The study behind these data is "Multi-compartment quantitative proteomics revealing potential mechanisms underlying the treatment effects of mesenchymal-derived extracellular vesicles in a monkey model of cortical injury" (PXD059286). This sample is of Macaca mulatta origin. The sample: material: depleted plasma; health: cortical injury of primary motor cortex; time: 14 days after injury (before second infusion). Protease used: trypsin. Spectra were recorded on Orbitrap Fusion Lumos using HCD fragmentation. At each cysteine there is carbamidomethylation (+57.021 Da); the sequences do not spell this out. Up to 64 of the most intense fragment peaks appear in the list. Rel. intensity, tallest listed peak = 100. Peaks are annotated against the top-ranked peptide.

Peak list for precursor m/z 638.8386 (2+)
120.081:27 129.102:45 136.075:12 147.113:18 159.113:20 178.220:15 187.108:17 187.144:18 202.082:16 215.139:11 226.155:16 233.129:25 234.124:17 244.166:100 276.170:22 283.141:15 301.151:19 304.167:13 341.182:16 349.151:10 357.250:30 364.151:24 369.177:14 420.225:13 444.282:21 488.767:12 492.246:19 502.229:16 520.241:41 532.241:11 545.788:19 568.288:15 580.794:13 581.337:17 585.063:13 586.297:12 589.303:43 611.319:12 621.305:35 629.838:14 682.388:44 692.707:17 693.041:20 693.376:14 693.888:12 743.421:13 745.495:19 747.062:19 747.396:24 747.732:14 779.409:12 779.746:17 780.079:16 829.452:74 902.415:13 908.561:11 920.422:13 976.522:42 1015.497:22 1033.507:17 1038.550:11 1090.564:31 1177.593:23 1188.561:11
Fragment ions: immonium F 120.08 | y1-H2O 129.10 | y1 147.11 | a2 159.11 | b2 187.11 | internal SN 202.08 | y2-H2O 226.16 | y2 244.17 | b3-H2O 283.14 | b3 301.15 | internal SNF 349.15 | y3 357.25 | y4 444.28 | y8++ 488.77 | y9++ 545.79 | y10-NH3++ 580.79 | y5 581.34 | y10++ 589.30 | parent-H2O++ 629.84 | y6 682.39 | y7 829.45 | b8-H2O 902.42 | b8 920.42 | y8 976.52 | b9-H2O 1015.50 | b9 1033.51 | y9 1090.56 | y10 1177.59
Likeliest peptide: VSNFFTHSLPK - 99%
PTMs: none
Molecular formula: C60H89N15O16
Monoisotopic mass: 1275.6612 Da
Error: +1.2 ppm
Intensity explained: 55%
Bonds covered: 10 of 10
Protein's organism: Macaca mulatta
Neutral mass: 1275.663 Da
Residues whose order the peaks leave open: none